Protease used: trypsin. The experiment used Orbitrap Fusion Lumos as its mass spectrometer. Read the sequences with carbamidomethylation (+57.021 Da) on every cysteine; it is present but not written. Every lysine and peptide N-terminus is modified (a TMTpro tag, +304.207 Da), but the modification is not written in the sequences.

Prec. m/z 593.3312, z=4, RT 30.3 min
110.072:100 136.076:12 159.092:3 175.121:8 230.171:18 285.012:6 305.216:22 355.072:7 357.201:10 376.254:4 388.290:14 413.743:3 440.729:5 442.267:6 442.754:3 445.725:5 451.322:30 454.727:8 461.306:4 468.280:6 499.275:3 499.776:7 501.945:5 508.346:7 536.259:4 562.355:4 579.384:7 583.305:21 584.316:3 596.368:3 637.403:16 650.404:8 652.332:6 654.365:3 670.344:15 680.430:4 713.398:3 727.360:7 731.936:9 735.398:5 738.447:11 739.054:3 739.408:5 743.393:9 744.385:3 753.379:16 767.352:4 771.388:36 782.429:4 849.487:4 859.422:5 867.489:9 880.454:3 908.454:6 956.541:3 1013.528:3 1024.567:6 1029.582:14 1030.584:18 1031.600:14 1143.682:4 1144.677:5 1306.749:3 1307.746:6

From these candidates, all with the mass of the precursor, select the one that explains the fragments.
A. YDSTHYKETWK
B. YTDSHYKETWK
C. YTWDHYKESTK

A (YDSTHYKETWK). The counts of b and y ions that match are 14 for A, 12 for B and 2 for C.

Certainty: confident
Matched peaks: [(110.07, "immonium H"), (771.39, "b4"), (451.32, "y1"), (305.22, "tag ion"), (583.31, "b2"), (637.40, "y2"), (753.38, "b4-H2O"), (670.34, "b3"), (136.08, "immonium Y"), (738.45, "y3"), (731.94, "y6++"), (743.39, "a4"), (867.49, "y4"), (454.73, "b5++"), (650.40, "y5++"), (468.28, "b1"), (908.45, "b5"), (652.33, "b3-H2O"), (501.95, "b7+++"), (445.73, "b5-H2O++"), (562.36, "internal KE"), (849.49, "y4-H2O"), (536.26, "b6++"), (159.09, "immonium W"), (880.45, "a5")]